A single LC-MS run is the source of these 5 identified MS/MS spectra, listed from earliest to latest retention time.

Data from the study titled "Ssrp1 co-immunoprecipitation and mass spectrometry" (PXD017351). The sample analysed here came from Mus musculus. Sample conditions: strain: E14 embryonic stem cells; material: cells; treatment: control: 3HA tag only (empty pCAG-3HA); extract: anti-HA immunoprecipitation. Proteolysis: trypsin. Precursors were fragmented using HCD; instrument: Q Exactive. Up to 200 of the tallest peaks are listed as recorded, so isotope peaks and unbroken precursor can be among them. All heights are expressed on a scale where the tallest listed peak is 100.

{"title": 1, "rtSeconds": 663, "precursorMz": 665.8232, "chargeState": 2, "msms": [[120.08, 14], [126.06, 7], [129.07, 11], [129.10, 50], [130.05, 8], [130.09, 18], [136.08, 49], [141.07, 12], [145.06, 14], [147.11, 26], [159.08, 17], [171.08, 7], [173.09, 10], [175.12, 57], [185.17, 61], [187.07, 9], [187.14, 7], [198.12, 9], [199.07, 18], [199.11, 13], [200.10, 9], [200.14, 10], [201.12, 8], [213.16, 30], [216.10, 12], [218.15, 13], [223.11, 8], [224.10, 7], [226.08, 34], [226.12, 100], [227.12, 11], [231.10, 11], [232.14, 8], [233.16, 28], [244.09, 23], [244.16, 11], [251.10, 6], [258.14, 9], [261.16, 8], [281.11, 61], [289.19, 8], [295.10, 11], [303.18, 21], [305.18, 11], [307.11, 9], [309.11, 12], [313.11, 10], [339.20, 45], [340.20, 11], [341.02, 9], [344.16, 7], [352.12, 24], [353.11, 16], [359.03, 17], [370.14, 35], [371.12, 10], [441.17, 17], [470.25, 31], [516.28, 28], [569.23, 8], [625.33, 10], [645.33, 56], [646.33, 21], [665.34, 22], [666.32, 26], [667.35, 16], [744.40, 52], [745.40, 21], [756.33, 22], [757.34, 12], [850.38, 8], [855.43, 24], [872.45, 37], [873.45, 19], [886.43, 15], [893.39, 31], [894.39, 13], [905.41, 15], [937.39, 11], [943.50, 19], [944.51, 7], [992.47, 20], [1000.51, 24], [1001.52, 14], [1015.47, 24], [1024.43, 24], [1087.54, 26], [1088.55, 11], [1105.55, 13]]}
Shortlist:
  ENSGAQVENVQR (prob. 0.99)
Explained peaks: 175.12 y1; 303.18 y2; 516.28 y4; 645.33 y5; 744.40 y6; 872.45 y7; 943.50 y8; 1000.51 y9; 1087.54 y10; 244.09 b2; 855.43 y7-NH3; 226.08 b2-H2O; 313.11 b3-H2O; 370.14 b4-H2O; 371.12 b4-NH3; 441.17 b5-H2O; 569.23 b6-H2O; 216.10 a2; 344.16 internal-SGAQ; 646.33 y5 M+1; 944.51 y8 M+1; 1001.52 y9 M+1; 1088.55 y10 M+1

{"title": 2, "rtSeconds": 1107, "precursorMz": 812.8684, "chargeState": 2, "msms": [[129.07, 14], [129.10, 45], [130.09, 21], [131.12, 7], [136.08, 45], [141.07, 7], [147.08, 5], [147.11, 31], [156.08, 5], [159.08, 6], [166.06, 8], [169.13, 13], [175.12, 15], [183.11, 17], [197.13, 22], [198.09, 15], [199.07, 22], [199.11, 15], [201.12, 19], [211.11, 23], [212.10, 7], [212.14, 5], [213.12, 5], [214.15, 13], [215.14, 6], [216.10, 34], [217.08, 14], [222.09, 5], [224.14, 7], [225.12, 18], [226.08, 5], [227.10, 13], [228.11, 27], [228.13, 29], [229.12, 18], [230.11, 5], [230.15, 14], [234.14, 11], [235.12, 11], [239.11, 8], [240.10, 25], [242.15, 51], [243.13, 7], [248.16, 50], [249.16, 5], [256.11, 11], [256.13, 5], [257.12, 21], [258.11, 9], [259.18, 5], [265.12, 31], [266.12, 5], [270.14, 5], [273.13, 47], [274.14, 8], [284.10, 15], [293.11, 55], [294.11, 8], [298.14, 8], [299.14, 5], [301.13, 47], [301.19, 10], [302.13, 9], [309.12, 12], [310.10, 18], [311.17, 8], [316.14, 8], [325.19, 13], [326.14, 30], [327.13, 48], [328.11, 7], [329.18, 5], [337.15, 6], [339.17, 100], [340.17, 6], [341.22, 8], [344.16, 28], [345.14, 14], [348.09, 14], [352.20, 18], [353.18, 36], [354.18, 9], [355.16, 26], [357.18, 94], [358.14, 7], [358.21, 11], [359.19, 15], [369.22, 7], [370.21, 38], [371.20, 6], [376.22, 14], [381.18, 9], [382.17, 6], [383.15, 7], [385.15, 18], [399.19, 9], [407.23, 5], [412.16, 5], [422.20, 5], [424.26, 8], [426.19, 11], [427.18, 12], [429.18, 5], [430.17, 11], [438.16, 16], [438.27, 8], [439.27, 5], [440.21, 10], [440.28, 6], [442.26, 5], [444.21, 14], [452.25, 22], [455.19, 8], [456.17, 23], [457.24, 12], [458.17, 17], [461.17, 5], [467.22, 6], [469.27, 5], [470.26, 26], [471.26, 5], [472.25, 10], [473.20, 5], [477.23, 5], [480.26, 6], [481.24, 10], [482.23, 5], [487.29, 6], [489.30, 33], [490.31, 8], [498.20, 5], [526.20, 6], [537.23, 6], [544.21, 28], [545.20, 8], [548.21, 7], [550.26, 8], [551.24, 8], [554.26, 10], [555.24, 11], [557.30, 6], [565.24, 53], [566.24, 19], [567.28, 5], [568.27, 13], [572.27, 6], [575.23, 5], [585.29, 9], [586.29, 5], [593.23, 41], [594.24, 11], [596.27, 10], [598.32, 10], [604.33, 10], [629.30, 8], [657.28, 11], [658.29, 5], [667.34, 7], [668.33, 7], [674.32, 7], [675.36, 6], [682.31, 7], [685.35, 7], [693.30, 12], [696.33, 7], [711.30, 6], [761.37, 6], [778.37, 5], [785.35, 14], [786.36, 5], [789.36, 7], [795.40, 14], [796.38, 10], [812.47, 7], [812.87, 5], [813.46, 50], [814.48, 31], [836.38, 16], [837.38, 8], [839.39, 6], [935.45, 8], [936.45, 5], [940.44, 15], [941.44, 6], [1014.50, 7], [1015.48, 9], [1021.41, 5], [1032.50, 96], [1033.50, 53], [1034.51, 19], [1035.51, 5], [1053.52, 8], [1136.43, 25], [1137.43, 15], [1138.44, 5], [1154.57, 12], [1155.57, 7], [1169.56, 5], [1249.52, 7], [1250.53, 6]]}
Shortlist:
  YEYHPVC[+58.0055]ADLQTK (prob. 0.90)
Explained peaks: 147.11 y1; 248.16 y2; 376.22 y3; 489.30 y4; 604.33 y5; 836.38 y7; 935.45 y8; 1032.50 y9; 1169.56 y10; 293.11 b2; 456.17 b3; 593.23 b4; 789.36 b6; 1021.41 b8; 1136.43 b9; 1249.52 b10; 129.10 y1-H2O; 130.09 y1-NH3; 230.15 y2-H2O; 359.19 y3-NH3; 329.18 y6-H2O(2+); 1014.50 y9-H2O; 1015.48 y9-NH3; 438.16 b3-H2O; 575.23 b4-H2O; 265.12 a2; 565.24 a4; 812.87 precursor(2+); 348.09 internal-C[+58.0055]AD; 357.18 internal-DLQ; 358.14 internal-PVC[+58.0055]; 412.16 internal-EYH-H2O; 429.18 internal-PVC[+58.0055]A; 430.17 internal-EYH; 461.17 internal-C[+58.0055]ADL; 544.21 internal-PVC[+58.0055]AD; 136.08 immonium Y; 249.16 y2 M+1; 266.12 a2 M+1; 294.11 b2 M+1; 490.31 y4 M+1; 545.20 internal-PVC[+58.0055]AD M+1; 566.24 a4 M+1; 594.24 b4 M+1; 837.38 y7 M+1; 936.45 y8 M+1; 1033.50 y9 M+1; 1034.51 y9 M+2; 1035.51 y9 M+3; 1137.43 b9 M+1; 1138.44 b9 M+2

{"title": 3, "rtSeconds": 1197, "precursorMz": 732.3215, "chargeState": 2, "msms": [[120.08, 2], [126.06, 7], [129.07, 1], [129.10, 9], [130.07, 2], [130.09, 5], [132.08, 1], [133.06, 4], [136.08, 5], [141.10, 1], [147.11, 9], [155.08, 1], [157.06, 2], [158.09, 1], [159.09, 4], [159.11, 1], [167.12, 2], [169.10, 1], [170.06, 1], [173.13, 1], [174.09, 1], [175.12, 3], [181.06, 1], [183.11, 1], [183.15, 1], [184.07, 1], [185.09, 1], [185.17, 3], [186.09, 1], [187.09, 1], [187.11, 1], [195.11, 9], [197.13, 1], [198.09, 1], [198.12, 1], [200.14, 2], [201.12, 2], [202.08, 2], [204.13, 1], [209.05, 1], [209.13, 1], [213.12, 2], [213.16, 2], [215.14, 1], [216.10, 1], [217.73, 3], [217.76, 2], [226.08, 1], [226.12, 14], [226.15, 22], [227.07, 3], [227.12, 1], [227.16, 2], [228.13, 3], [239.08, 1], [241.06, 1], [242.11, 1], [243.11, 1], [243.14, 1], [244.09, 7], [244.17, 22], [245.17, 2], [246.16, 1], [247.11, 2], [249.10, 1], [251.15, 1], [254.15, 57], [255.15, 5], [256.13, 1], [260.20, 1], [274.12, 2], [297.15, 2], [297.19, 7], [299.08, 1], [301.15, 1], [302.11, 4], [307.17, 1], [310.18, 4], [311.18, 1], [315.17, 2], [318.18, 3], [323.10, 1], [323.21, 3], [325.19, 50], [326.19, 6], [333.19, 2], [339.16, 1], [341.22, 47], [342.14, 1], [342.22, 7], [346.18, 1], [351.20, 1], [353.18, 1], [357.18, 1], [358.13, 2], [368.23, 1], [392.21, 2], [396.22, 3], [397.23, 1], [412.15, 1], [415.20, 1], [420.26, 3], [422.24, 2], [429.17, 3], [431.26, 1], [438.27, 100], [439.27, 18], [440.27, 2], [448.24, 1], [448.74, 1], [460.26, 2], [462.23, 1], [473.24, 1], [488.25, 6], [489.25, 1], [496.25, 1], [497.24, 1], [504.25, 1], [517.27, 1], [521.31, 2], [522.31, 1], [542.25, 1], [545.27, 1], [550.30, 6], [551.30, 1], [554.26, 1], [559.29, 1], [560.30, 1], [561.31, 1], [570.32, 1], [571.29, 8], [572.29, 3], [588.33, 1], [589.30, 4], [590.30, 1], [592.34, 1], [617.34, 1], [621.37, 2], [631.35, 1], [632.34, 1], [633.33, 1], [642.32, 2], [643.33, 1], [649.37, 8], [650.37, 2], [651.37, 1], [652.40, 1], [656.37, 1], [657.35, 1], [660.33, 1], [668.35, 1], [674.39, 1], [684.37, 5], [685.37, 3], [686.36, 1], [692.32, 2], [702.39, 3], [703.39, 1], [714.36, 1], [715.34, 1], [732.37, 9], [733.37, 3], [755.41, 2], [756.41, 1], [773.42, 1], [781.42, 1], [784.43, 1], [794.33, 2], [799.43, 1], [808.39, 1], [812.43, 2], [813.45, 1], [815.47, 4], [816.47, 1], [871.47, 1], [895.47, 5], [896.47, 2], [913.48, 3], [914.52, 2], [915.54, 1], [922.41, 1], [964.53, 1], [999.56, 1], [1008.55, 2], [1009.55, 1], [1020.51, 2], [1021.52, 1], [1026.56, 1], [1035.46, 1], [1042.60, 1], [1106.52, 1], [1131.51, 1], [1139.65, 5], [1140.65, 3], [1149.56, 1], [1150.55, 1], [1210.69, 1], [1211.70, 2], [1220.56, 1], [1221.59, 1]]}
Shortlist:
  DQNALQHC[+58.0055]YWK (prob. 0.90)
Explained peaks: 147.11 y1; 333.19 y2; 496.25 y3; 794.33 y5; 1035.46 y7; 244.09 b2; 358.13 b3; 429.17 b4; 542.25 b5; 129.10 y1-H2O; 130.09 y1-NH3; 226.08 b2-H2O; 227.07 b2-NH3; 412.15 b4-NH3; 216.10 a2; 136.08 immonium Y; 159.09 immonium W

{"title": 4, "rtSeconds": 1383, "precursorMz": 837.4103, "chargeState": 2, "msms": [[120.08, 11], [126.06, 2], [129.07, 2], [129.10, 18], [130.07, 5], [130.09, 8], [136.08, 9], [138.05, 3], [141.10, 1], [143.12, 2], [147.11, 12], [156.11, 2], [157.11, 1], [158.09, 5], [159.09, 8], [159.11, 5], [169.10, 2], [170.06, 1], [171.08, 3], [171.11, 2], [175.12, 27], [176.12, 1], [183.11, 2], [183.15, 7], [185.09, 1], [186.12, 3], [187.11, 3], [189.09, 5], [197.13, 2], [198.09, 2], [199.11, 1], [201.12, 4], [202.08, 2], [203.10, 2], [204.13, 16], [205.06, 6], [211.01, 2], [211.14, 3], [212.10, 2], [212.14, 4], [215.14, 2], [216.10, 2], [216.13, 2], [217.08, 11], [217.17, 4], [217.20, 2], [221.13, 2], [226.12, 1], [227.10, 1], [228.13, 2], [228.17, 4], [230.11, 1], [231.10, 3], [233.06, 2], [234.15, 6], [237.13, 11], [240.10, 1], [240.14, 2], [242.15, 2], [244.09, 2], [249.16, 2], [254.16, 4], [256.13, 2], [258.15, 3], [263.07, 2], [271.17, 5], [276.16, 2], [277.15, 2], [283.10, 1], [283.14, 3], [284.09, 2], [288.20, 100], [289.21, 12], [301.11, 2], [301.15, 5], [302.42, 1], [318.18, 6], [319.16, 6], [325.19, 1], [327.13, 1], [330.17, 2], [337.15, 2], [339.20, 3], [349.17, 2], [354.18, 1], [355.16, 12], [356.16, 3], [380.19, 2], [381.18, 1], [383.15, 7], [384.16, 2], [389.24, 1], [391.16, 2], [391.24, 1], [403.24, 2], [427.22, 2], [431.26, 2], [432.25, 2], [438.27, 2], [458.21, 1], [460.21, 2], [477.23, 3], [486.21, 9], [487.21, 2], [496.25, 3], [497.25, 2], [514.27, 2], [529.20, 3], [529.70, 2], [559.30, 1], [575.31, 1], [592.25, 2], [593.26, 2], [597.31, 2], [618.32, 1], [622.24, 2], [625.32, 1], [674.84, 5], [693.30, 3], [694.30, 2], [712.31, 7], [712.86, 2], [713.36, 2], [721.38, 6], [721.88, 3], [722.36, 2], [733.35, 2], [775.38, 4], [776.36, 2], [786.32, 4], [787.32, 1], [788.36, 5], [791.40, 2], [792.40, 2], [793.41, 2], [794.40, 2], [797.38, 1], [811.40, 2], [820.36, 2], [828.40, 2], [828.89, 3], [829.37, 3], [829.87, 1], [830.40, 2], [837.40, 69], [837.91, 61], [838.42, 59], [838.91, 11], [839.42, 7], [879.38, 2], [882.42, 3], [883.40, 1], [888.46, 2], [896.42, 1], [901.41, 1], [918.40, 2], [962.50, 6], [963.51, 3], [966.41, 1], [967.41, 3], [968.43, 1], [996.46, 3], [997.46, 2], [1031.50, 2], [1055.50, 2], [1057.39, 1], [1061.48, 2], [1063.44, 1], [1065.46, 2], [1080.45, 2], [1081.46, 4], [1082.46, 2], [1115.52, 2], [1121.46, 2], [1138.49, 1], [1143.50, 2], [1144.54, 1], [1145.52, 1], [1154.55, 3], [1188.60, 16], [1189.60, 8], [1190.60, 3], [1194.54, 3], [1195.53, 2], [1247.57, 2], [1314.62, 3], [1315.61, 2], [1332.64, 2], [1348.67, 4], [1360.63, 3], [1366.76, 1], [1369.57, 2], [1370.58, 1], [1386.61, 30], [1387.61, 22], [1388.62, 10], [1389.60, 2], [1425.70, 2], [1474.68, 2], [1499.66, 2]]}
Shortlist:
  AC[+58.0055]PRPEGLNFQDLR (prob. 0.90)
Explained peaks: 175.12 y1; 288.20 y2; 403.24 y3; 792.40 y6; 962.50 y8; 1188.60 y10; 721.38 y12(2+); 233.06 b2; 486.21 b4; 712.31 b6; 882.42 b8; 996.46 b9; 1143.50 b10; 1386.61 b12; 157.11 y1-H2O; 158.09 y1-NH3; 271.17 y2-NH3; 514.27 y4-NH3; 775.38 y6-NH3; 888.46 y7-NH3; 712.86 y12-NH3(2+); 1369.57 b12-NH3; 205.06 a2; 458.21 a4; 828.40 precursor-H2O(2+); 828.89 precursor-NH3(2+); 143.12 internal-GL-CO; 171.11 internal-GL; 199.11 internal-PE-CO; 216.10 internal-QD-CO; 227.10 internal-PE; 228.13 internal-LN; 244.09 internal-QD; 254.16 internal-PR; 120.08 immonium F; 176.12 y1 M+1; 289.21 y2 M+1; 713.36 y12-NH3(2+) M+1; 721.88 y12(2+) M+1; 963.51 y8 M+1; 997.46 b9 M+1; 1189.60 y10 M+1; 1190.60 y10 M+2; 1370.58 b12-NH3 M+1; 1387.61 b12 M+1; 1388.62 b12 M+2

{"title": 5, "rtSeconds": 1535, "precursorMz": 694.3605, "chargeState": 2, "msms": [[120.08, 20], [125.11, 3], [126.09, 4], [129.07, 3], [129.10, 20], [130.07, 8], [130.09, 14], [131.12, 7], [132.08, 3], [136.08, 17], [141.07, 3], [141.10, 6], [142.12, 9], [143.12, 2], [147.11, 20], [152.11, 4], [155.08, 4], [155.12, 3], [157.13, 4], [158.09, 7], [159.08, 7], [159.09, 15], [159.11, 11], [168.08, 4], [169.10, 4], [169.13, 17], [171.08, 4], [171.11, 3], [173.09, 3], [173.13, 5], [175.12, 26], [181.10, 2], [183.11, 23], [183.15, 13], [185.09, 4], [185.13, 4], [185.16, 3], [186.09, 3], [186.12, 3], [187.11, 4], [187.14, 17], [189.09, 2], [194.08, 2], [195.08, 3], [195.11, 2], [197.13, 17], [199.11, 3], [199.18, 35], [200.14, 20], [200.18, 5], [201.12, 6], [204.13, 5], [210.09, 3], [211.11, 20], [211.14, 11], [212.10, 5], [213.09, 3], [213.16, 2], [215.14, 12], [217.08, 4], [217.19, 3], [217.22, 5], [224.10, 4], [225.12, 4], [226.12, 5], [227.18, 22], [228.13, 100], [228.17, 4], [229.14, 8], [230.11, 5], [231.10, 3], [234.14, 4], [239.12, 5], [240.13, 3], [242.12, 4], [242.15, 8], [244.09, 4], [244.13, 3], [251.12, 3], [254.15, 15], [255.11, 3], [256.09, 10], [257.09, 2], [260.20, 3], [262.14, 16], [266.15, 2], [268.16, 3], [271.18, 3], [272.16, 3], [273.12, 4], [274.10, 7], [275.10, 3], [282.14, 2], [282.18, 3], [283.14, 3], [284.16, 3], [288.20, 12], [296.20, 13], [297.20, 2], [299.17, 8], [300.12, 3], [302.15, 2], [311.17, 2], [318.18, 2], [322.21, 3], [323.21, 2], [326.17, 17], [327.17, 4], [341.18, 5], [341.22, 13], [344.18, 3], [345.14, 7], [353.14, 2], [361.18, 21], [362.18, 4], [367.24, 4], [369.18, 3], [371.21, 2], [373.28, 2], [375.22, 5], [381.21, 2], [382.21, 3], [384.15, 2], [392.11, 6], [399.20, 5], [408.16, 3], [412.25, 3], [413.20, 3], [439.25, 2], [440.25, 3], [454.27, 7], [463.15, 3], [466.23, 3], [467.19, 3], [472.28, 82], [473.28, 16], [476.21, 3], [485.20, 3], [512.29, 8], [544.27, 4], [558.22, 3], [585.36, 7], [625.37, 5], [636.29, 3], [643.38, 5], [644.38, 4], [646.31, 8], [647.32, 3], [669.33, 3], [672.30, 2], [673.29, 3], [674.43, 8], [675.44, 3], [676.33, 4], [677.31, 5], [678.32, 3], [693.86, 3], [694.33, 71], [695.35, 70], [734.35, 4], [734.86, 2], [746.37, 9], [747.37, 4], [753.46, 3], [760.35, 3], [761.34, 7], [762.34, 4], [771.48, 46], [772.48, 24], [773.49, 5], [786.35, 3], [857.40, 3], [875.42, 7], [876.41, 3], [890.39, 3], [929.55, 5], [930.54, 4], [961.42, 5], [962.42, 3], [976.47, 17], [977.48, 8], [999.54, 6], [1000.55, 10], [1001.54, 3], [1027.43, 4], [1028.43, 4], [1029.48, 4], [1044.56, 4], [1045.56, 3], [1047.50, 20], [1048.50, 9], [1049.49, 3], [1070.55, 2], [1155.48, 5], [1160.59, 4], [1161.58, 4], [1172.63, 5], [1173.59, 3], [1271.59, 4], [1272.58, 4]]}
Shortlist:
  LNIATEC[+58.0055]LPLDK (prob. 0.90)
Explained peaks: 147.11 y1; 262.14 y2; 375.22 y3; 472.28 y4; 585.36 y5; 746.37 y6; 875.42 y7; 976.47 y8; 1047.50 y9; 1160.59 y10; 228.13 b2; 341.22 b3; 412.25 b4; 129.10 y1-H2O; 130.09 y1-NH3; 244.13 y2-H2O; 454.27 y4-H2O; 857.40 y7-H2O; 211.11 b2-NH3; 323.21 b3-H2O; 200.14 a2; 299.17 internal-NIA; 326.17 internal-PLD; 392.11 internal-TEC[+58.0055]; 439.25 internal-LPLD; 463.15 internal-ATEC[+58.0055]; 229.14 b2 M+1; 473.28 y4 M+1; 747.37 y6 M+1; 876.41 y7 M+1; 977.48 y8 M+1; 1048.50 y9 M+1